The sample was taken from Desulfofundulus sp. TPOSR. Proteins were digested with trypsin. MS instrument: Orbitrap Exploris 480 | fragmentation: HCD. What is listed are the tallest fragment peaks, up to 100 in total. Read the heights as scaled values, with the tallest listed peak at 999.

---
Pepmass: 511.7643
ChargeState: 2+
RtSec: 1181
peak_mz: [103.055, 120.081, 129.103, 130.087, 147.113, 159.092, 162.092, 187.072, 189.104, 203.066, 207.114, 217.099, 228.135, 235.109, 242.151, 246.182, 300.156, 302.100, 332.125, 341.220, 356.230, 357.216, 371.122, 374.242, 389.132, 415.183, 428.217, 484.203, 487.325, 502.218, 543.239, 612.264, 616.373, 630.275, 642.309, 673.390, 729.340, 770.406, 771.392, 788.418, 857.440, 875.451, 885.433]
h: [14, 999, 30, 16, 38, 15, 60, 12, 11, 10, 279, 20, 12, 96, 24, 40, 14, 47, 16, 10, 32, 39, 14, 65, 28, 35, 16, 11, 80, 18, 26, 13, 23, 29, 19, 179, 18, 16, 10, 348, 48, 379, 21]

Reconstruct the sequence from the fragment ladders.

A neutral mass of 1021.514 Da follows from the precursor at m/z 511.7643 with charge 2+.

y ladder, read from the C-terminal end, beginning with water plus a proton (19.018):
y1 147.113: +128.095 = K
y2 246.182: +99.069 = V
y3 374.242: +128.060 = Q
y4 487.325: +113.083 = L/I
y5 616.373: +129.048 = E
y6 673.390: +57.017 = G
y7 788.418: +115.028 = D
y8 875.451: +87.033 = S
Taking the last y ion from MH+ leaves 147.07 = F

The matching peptide is FSDGEIQVK; 1021.508 Da is its calculated mass. Caveat: nothing in these steps tells L from I.

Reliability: confident, 99%
Annotated peaks: F immonium (120.08), y1-H2O (129.10), y1-NH3 (130.09), y1 (147.11), internal GE (187.07), internal SD (203.07), a2 (207.11), b2-H2O (217.10), internal QV (228.14), b2 (235.11), internal IQ (242.15), y2 (246.18), internal GEI (300.16), internal DGE (302.10), b3-H2O (332.13), internal IQV (341.22), y3-H2O (356.23), y3-NH3 (357.22), y3 (374.24), internal SDGE (389.13), internal DGEI (415.18), internal GEIQ (428.22), y4 (487.33), y5 (616.37), y6 (673.39), y7-H2O (770.41), y7-NH3 (771.39), y7 (788.42), y8-H2O (857.44), y8 (875.45)